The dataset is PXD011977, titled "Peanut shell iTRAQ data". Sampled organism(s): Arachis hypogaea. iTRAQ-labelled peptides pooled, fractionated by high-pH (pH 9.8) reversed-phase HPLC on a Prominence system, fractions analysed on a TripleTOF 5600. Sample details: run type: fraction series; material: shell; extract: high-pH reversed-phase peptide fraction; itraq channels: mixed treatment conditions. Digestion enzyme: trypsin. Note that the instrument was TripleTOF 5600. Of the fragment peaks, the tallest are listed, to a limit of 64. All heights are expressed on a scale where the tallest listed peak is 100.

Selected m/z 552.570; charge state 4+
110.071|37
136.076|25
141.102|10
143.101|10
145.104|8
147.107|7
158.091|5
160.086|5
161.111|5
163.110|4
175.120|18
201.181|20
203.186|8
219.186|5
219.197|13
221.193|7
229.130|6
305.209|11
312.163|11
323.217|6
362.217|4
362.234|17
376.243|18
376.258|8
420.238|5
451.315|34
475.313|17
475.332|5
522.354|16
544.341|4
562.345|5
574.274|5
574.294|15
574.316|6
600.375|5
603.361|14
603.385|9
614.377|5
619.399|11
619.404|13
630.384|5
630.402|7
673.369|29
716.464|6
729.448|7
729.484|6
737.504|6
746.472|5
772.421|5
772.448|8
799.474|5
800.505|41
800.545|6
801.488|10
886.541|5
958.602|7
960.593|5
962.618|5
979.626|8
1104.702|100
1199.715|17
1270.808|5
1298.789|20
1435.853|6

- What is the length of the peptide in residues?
  15 residues in total.

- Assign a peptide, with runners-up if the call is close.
  (itraq8)-K(itraq8)LEYGVHVVSGTPGR
Certainty: firm

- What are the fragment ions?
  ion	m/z
Imm-H	110.071
Imm-Y	136.076
y1-NH3	158.091
y1	175.120
y3-NH3	312.163
y6	574.294
b5²⁺	600.375
y7	673.369
b1	737.504
y8	772.421
b3-NH3	962.618
b3	979.626
b5	1199.715
b6	1298.789
b7	1435.853

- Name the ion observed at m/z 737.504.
  That peak, m/z 737.504, is b1: the first residue (K), charge 1+.

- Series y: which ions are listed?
  y1, y6, y7 and y8.

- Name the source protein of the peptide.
  RNA helicase (Ahy_B04g070458, A0A444ZH12), residues 147 to 161; it is shared, with other genes numbering 1.